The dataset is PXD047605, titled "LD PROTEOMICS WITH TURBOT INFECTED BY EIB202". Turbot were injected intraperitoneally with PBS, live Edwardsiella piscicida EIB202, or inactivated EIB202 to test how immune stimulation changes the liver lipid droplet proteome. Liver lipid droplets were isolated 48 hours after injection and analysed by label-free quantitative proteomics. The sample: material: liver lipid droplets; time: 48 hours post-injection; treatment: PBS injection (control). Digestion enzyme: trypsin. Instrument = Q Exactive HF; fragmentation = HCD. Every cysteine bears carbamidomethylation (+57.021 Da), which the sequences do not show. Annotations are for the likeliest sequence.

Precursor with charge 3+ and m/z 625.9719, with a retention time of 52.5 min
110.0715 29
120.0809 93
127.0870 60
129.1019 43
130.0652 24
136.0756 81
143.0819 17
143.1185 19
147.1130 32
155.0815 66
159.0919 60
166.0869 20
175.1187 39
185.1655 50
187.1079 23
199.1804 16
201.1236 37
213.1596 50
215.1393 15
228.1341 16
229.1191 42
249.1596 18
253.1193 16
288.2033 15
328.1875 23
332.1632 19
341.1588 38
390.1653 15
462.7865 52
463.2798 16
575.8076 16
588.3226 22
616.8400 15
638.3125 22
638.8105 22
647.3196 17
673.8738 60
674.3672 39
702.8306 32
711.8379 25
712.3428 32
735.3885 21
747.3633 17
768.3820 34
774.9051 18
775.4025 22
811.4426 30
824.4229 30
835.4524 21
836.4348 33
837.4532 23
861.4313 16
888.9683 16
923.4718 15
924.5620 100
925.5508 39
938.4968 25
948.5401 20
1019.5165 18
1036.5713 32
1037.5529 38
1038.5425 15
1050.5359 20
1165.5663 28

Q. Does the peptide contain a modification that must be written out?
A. No modifications to list.

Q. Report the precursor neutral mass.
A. 1874.894 Da, obtained as 3 × (m/z − 1.00728).

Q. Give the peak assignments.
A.
- 120.0809: F immonium
- 136.0756: Y immonium
- 155.0815: b2
- 127.0870: a2
- 159.0919: W immonium
- 175.1187: y1
- 341.1588: b3
- 768.3820: y12++
- 836.4348: y6
- 702.8306: y11-H2O++
- 712.3428: y11++ iso1
- 110.0715: H immonium
- 1165.5663: y9
- 711.8379: y11++
- 638.8105: y10-NH3++
- 588.3226: y4
- 638.3125: y10-H2O++
- 735.3885: y5
- 1050.5359: y8
- 647.3196: y10++
- 861.4313: y13++
- 288.2033: y2

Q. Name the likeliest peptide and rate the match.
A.
1. GPWLEQDDVTFHYLR | 99%

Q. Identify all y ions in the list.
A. y1, y2, y4, y5, y6, y8, y9, y10, y11, y12 and y13.

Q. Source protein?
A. NADH dehydrogenase [ubiquinone] 1 alpha subcomplex subunit 10, mitochondrial (F2P81_021584, A0A6A4S1J9), residues 281 to 295; number of other genes with the same peptide: 1.

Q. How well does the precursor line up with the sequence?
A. With a calculated m/z of 625.9723, the error comes to -0.7 ppm.